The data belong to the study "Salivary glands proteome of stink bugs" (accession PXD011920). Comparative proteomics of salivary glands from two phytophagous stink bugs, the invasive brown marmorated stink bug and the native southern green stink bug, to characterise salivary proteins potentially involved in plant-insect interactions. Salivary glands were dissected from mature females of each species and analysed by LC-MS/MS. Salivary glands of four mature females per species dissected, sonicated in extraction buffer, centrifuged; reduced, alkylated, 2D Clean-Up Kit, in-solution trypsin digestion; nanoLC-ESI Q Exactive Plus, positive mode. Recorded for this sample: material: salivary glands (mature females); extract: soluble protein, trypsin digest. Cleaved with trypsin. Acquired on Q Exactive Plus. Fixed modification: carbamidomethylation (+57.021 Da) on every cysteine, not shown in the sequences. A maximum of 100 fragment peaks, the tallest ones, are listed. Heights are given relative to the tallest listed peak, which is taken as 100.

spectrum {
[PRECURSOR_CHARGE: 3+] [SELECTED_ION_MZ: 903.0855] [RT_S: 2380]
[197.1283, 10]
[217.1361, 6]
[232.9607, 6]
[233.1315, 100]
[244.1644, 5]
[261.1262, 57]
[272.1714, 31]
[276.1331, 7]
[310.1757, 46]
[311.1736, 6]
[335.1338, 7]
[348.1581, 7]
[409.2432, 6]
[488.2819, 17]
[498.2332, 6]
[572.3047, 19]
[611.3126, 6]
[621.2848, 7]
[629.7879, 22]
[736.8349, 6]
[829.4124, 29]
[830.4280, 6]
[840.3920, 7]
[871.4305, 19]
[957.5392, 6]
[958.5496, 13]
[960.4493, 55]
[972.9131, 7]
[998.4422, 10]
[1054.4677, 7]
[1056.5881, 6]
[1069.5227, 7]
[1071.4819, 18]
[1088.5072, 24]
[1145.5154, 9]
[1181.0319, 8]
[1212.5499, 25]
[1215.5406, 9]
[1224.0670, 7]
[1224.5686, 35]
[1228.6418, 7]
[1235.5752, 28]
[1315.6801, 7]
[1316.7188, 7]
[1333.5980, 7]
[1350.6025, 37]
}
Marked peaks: b2-CH4SO 197.13, a2 233.13, b2 261.13, internal-FQ 276.13, y2 310.18, b3 348.16, y3 409.24, y4 572.30, b6 621.28, b12^2 629.79, b14^2 736.83, y6 829.41, b8 871.43, y7 960.45, y8-NH3 1071.48, y8 1088.51, y21-NH3^2 1215.54, y21^2 1224.07, y9 1235.58, y10 1350.60
Candidate: M(ox)LSATTHIGSENVDFQMEQYVYK - very high
Mods: oxidation on M1 | Theoretical neutral mass: 2706.2306 Da | Intensity explained: 66% | Cleavages seen: 13 of 22 | Neutral mass: 2706.235 Da | Residues whose order the peaks leave open: M1-L2, A4-T6, H7-I8, G9-N12, E18-Q19, Y22-K23